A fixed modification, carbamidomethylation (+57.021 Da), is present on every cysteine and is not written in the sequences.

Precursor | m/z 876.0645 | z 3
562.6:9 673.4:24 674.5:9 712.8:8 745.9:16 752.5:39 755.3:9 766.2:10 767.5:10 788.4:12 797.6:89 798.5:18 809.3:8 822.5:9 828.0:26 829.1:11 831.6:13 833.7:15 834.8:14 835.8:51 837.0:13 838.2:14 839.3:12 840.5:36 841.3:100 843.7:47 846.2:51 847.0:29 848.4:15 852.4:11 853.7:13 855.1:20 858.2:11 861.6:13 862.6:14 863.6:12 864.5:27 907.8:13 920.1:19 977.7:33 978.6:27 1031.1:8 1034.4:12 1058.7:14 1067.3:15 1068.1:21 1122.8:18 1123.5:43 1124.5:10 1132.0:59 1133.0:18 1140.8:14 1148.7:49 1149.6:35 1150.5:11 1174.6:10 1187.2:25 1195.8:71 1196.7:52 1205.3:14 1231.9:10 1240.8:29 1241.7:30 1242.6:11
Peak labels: none made
Suggested sequence: unidentified
Measured neutral mass: 2625.172 Da

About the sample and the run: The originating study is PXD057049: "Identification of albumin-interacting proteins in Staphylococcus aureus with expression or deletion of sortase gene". This sample is of Staphylococcus aureus origin. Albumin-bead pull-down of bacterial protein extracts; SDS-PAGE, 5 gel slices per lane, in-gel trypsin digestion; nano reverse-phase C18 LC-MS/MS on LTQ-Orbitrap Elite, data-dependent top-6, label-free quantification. The sample: genotype: srtA deletion; treatment: albumin bait; extract: albumin pull-down. Proteolytic enzyme: trypsin. Measured on LTQ Orbitrap Elite (CID). Low-resolution MS/MS; allow 0.5 m/z on fragment masses.